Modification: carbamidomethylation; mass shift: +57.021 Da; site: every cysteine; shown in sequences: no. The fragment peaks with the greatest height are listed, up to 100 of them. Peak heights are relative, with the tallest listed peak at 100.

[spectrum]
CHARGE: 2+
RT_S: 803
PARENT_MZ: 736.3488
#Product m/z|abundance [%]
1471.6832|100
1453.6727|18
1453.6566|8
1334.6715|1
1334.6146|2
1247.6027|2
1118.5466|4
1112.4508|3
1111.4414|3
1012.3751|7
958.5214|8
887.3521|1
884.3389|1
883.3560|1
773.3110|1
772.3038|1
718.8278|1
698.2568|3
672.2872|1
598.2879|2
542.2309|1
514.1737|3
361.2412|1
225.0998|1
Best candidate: HSECPSGQEVLTK (very high)
Modified residues: only the fixed ones
Formula: C60H98N18O23S
Monoisotopic mass: 1470.6773 Da
Intensity explained: 78%
Backbone bonds with an ion: 7 of 12
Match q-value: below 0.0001
Precursor neutral mass: 1470.683 Da
Labelled peaks: b2 = 225.0998 | y3 = 361.2412 | b4 = 514.1737 | b6 = 698.2568 | y9 = 958.5214 | b9 = 1012.3751 | b10 = 1111.4414 | b10 13C = 1112.4508 | y10 = 1118.5466 | y11 = 1247.6027 | y12 = 1334.6146 | prec = 1471.6832

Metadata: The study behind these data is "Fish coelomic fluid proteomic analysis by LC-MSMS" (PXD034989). The enzyme used for digestion was trypsin. Spectra from timsTOF Pro.